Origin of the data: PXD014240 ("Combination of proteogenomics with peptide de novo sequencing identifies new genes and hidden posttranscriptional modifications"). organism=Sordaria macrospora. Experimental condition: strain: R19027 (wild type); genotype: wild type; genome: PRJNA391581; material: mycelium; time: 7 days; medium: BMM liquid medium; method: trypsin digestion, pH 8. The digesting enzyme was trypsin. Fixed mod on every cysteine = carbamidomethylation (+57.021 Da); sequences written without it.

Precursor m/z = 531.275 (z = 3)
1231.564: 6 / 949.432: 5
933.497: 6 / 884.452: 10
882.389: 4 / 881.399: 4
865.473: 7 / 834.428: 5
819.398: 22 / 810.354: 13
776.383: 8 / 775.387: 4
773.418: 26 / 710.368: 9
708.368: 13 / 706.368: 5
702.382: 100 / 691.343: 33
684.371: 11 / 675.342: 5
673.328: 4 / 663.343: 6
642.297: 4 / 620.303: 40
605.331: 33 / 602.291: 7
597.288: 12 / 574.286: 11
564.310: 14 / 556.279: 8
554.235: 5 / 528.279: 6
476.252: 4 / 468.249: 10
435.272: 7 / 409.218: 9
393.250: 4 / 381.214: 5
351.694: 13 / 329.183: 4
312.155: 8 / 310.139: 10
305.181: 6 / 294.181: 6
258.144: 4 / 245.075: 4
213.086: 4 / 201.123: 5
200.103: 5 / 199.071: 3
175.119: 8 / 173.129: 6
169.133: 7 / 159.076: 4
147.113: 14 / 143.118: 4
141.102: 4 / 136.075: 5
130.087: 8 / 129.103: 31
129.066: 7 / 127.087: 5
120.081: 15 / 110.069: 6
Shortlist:
  KEAFSGAQAPPDVFK, probability 0.99
PTMs: none
Chemical formula: C73H110N18O22
Calculated monoisotopic mass: 1590.8042 Da
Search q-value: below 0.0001
From protein: BPL/LPL catalytic domain-containing protein (SMACR_00725, A0A8S9A2F1)
Residues: 159-173
Order not shown by the fragments: K1-E2, S5-G6, P11-D12
Identified fragments: 702.382 is y6, 620.303 is b6, 605.331 is y5, 691.343 is b7, 129.103 is y1-18, 773.418 is y7, 819.398 is b8, 120.081 is imm(F), 147.113 is y1, 351.694 is y6^2, 684.371 is y6-18, 310.139 is internal PPD, 884.452 is y8-17, 312.155 is b3-17, 556.279 is internal PPDVF, 130.087 is y1-17, 129.066 is internal GA, 602.291 is b6-18, 294.181 is y2, 663.343 is a7, 200.103 is internal AQ, 393.250 is y3, 673.328 is b7-18, 329.183 is b3, 476.252 is b4, 258.144 is b2, 213.086 is internal PD